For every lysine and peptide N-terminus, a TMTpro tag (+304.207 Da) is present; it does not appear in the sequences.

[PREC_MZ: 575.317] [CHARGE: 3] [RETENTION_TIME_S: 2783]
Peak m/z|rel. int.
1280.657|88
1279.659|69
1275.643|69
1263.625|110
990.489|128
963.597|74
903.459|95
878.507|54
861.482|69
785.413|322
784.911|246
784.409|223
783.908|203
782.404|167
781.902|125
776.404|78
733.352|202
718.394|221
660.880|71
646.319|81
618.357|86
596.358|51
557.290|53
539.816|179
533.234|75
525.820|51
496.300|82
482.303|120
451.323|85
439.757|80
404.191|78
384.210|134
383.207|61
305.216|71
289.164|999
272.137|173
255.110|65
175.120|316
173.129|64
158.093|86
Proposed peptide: RSSVSGISLEDNR
Certainty: high
Mods: only the fixed ones
Theoretical neutral mass: 1722.9185 Da
Bond coverage: 10 of 12
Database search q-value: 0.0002
Protein: PDZ and LIM domain protein 4 (Pdlim4, P70271)
Protein positions: 117-129
Observed mass: 1722.929 Da
Marked peaks:
m/z 175.120: y1
m/z 289.164: y2
m/z 404.191: y3
m/z 533.234: y4
m/z 646.319: y5
m/z 733.352: y6
m/z 903.459: y8
m/z 990.489: y9
m/z 1263.625: y12
m/z 878.507: b6
m/z 439.757: b6^2
m/z 496.300: b7^2
m/z 539.816: b8^2
m/z 596.358: b9^2
m/z 660.880: b10^2
m/z 718.394: b11^2
m/z 158.093: y1-17
m/z 272.137: y2-17
m/z 618.357: b3-17
m/z 861.482: b6-17
m/z 305.216: whole tag

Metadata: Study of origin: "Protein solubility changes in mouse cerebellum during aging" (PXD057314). The analysed material came from Mus musculus. The protein sample was treated with trypsin for digestion. The fragmentation method was HCD, and the measurements were made on Orbitrap Exploris 480.